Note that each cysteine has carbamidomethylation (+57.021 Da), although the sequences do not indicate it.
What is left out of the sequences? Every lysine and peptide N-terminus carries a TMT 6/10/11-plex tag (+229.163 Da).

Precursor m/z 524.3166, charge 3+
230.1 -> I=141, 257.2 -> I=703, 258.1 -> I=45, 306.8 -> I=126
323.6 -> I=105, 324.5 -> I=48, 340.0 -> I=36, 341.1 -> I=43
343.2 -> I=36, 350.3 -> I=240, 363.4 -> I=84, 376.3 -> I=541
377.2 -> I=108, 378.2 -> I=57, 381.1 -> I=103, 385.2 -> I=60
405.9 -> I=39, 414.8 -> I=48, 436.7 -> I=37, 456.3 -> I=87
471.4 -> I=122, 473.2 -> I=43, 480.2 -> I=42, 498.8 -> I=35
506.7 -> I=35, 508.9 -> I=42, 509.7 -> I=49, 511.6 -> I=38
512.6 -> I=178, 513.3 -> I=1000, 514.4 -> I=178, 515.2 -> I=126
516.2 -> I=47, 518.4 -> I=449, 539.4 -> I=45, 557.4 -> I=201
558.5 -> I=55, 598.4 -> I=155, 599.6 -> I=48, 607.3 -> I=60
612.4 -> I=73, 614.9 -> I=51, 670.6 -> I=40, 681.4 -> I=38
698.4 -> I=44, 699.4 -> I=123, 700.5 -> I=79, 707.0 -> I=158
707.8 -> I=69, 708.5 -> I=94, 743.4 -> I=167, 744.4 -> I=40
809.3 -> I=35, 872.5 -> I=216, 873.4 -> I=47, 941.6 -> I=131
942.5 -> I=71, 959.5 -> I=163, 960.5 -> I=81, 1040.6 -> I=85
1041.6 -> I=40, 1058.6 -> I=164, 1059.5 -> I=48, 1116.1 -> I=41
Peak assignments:
- y1+, 376.3
- y2+, 513.3
- y2++, 257.2
- y3+, 612.4
- y3++, 306.8
- y4+, 699.4
- y4++, 350.3
- y5++, 414.8
- y8++, 614.9
- b1+, 343.2
- b2+, 456.3
- b3+, 557.4
- b4+, 743.4
- b5+, 872.5
- b5++, 436.7
- b6+, 959.5
- b7+, 1058.6
- b8++, 598.4
- y4-H2O+, 681.4
- b3-H2O+, 539.4
- b4-H2O++, 363.4
- b6-H2O+, 941.6
- b6-H2O++, 471.4
- b7-H2O+, 1040.6
- p-H2O+++, 518.4
- y1+ iso1, 377.2
- y2+ iso1, 514.4
- b4+ iso1, 744.4
- b5+ iso1, 873.4
- b6-H2O+ iso1, 942.5
- b6+ iso1, 960.5
- b7-H2O+ iso1, 1041.6
- b7+ iso1, 1059.5
Possible identities:
1. LLTWESVHK (99%)
Calculated monoisotopic mass: 1569.9285 Da
Precursor error: -0.3 ppm
Intensity explained: 74%
Cleavages seen: 8 of 8
Species: Homo sapiens

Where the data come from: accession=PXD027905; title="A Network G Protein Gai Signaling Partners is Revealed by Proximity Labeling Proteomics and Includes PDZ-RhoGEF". The biological material was derived from Homo sapiens. Proteins were subjected to digestion with trypsin. Mass spectrometer Orbitrap Fusion, fragmentation CID. Fragment masses are of low resolution, good to about 0.5 m/z.